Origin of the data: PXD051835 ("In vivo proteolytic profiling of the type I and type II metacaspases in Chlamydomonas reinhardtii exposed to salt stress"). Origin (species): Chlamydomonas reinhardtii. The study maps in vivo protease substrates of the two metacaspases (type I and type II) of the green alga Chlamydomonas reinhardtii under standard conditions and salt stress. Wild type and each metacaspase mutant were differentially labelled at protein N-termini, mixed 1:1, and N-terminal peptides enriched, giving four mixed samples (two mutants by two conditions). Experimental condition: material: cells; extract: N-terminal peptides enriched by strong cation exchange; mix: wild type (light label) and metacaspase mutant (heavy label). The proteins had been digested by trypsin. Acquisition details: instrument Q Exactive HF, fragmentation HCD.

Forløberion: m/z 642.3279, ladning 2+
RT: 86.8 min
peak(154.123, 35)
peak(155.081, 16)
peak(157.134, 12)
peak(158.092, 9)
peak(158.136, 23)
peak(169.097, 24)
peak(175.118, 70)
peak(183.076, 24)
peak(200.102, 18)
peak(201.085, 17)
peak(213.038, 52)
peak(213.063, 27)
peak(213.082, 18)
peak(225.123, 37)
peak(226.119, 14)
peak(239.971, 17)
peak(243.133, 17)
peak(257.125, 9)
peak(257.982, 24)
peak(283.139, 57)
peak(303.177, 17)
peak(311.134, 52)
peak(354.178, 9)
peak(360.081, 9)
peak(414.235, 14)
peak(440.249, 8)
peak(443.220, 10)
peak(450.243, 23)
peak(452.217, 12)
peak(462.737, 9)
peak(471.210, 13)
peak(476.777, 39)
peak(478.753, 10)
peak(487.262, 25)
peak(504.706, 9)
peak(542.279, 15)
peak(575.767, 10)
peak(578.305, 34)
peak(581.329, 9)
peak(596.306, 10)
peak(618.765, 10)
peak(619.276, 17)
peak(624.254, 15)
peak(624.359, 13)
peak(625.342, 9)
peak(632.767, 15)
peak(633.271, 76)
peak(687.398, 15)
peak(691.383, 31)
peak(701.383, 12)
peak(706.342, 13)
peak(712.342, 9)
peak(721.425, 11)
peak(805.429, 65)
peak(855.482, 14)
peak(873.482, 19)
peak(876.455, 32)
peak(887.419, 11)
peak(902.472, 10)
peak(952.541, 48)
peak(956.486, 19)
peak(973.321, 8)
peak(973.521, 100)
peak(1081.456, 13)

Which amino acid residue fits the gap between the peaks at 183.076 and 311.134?
The distance between the peaks is 128.058, which fits the residue mass of glutamine (Q), 128.059.

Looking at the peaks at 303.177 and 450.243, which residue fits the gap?
The spacing comes out at 147.066. That corresponds to phenylalanine (F), residue mass 147.068.

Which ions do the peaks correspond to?
y8 = 973.52; y1 = 175.12; y6 = 805.43; a3 = 283.14; b3 = 311.13; y4 = 578.31; y7 = 876.46; y5 = 691.38; y8++ = 487.26; b2 = 183.08; int. PA = 169.10; y3 = 450.24; y8-NH3 = 956.49; int. AQ = 200.10; y2 = 303.18; a2 = 155.08; int. QP = 226.12; b7 = 706.34; y8-NH3++ = 478.75; y1-NH3 = 158.09

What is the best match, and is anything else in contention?
(-17.03)-QAQPANLQFQR, probability 99%